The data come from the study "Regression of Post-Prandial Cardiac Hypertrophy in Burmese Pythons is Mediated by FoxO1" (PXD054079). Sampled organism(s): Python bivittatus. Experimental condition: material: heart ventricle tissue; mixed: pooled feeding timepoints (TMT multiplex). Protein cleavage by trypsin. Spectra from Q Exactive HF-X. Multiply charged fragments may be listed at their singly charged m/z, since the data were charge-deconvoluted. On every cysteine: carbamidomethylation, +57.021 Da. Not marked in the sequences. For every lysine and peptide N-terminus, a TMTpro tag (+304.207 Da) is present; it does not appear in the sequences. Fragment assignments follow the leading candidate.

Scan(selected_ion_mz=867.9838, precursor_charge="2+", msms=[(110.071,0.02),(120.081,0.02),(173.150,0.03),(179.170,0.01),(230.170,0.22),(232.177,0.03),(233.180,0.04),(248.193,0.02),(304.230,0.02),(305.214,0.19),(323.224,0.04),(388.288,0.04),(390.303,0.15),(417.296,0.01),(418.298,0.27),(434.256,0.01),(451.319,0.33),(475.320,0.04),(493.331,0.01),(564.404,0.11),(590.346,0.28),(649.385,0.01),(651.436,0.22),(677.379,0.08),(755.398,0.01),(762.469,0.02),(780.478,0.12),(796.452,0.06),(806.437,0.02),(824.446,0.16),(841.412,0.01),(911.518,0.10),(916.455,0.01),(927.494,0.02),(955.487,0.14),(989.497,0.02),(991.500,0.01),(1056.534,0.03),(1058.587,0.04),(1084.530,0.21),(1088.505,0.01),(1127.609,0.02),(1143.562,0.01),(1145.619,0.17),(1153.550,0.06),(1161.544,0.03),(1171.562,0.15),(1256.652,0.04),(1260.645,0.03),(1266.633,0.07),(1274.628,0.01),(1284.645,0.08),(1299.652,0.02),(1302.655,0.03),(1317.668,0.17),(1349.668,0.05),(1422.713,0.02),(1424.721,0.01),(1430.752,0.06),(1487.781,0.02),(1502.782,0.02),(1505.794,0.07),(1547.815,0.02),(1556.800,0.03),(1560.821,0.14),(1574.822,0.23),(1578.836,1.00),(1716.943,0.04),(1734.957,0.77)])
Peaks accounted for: 1734.957 [prec] | 451.319 [y(1)] | 590.346 [b(3)] | 418.298 [b(1)] | 651.436 [y(3)] | 1084.530 [b(7)] | 305.214 [tag ion] | 1145.619 [y(7)] | 1317.668 [y(9)] | 824.446 [b(5)] | 390.303 [a(1)] | 1171.562 [b(8)] | 955.487 [b(6)] | 780.478 [y(4)] | 564.404 [y(2)] | 911.518 [y(5)] | 677.379 [b(4)] | 1284.645 [b(9)] | 1266.633 [b(9)-H2O] | 1153.550 [b(8)-H2O] | 796.452 [a(5)] | 1058.587 [y(6)] | 475.320 [b(2)] | 1256.652 [a(9)] | 1056.534 [a(7)] | 1260.645 [y(8)] | 927.494 [a(6)] | 806.437 [b(5)-H2O] | 120.081 [immonium F] | 762.469 [y(4)-H2O] | 1299.652 [y(9)-H2O] | 1127.609 [y(7)-H2O] | 1143.562 [a(8)] | 649.385 [a(4)]
Top hit: IGDSFMESLK
ID confidence: 0.99
Elemental formula: C65[13C]14H129N13[15N]4O23S
Calculated mass: 1733.9519 Da
Matched intensity: 64%
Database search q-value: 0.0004
Protein: Calponin (CNN1, A0A9F2NI02)
Protein positions: 46-55
Order taken from the database: none